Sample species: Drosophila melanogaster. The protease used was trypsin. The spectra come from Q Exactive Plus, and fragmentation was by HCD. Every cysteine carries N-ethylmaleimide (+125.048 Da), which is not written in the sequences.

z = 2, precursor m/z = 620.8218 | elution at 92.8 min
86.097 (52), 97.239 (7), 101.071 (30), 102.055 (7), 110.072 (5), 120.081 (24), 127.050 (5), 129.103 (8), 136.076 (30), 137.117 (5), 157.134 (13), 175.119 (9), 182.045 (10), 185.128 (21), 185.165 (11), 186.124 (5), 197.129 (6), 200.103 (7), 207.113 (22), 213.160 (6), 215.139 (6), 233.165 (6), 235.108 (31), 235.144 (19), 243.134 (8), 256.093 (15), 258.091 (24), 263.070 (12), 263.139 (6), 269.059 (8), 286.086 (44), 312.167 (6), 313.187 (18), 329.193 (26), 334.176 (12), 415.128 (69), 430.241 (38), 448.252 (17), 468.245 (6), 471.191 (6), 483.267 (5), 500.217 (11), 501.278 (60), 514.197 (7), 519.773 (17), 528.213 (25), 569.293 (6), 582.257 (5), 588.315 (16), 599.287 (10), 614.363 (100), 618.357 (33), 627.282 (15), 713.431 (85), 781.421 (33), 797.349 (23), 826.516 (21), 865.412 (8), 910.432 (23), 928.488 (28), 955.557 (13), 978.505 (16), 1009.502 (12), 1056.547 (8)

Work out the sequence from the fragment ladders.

With m/z 620.8218 and charge 2+, the precursor has a neutral mass of 1239.629 Da.

y ions in order from the C-terminus, measured from water plus a proton (19.018):
y1 175.119: +156.101 = R
y3 329.193: +154.074 = possibly G + P
y4 430.241: +101.048 = T
y5 501.278: +71.037 = A
y6 614.363: +113.085 = L/I
y7 713.431: +99.068 = V
y8 826.516: +113.085 = L/I
y9 955.557: +129.041 = E
Interval from the last y ion to the full peptide (MH+): 285.08 = possibly C(+125.05) + G

Series: b; read from: N-terminus; start: a proton (1.007):
b2 286.086: +285.079 = possibly C(+125.05) + G
b3 415.128: +129.042 = E
b4 528.213: +113.085 = L/I
b5 627.282: +99.069 = V
b ion 1009.502: +382.220 = an open gap
Remainder from the last b ion to MH+ minus water: 213.12 = possibly G + R, or N + V

Between the cleavages of b 1009.502 and y 329.193, by the precursor mass: 97.05 = P
Between the cleavages of b 1009.502 and y 175.119, by the precursor mass: 57.02 = G

From these steps alone: <285.079>ELVLATPGR. Read L as L or I.

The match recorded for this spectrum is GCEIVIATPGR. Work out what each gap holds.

Gap 285.079 -> GC[+125.0477] (285.078)
Calculated mass 1239.628 Da; observed 1239.629 Da.

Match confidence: confident, 99%
Fragment assignments:
- y1 +R, 175.119
- y3 +PG, 329.193
- y4 +T, 430.241
- y5 +A, 501.278
- y6 +I, 614.363
- y7 +V, 713.431
- y8 +I, 826.516
- y9 +E, 955.557
- b2 +GC, 286.086
- b3 +E, 415.128
- b4 +I, 528.213
- b5 +V, 627.282
- b9, 1009.502
- y3-NH3, 312.167
- y5-H2O, 483.267
- a2, 258.091
- a4, 500.217
- a5, 599.287
- int(IA-CO), 157.134
- int(IA), 185.128
- int(IV-CO), 185.165
- int(IV), 213.160
- int(EI-CO), 215.139
- int(EI), 243.134
- int(CEI), 471.191
- immonium L/I, 86.097
- immonium E, 102.055